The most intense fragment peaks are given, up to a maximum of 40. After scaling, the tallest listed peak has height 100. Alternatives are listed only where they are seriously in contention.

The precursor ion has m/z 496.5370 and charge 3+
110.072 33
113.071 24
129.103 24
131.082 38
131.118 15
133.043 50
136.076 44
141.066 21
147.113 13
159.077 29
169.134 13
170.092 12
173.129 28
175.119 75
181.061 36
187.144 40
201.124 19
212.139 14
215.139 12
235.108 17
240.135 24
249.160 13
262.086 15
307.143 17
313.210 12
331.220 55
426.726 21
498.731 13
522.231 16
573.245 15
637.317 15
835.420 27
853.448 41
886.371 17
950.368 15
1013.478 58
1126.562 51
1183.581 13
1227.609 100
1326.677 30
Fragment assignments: 110.072 immonium H; 129.103 y1-H2O; 133.043 immonium C(cam); 136.076 immonium Y; 147.113 y1; 262.086 b2; 307.143 y2; 573.245 y4; 886.371 y7-CH4SO; 950.368 y7
Proposed peptides: {"NM[Oxidation]LYTM[Oxidation]EHEC[Carbamidomethyl]K": 0.90}
Formula: C60H94N16O22S3
Bonds covered: 5 of 10
Measured neutral mass: 1486.589 Da
Residues whose order the peaks leave open: N1-M2, L3-Y4, T5-E7, H8-E9

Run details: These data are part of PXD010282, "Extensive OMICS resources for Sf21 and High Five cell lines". The study covers Spodoptera frugiperda and Trichoplusia ni. The digestion used trypsin. These are deconvoluted peaks, so an ion of higher charge, the precursor included, can appear at its 1+ m/z.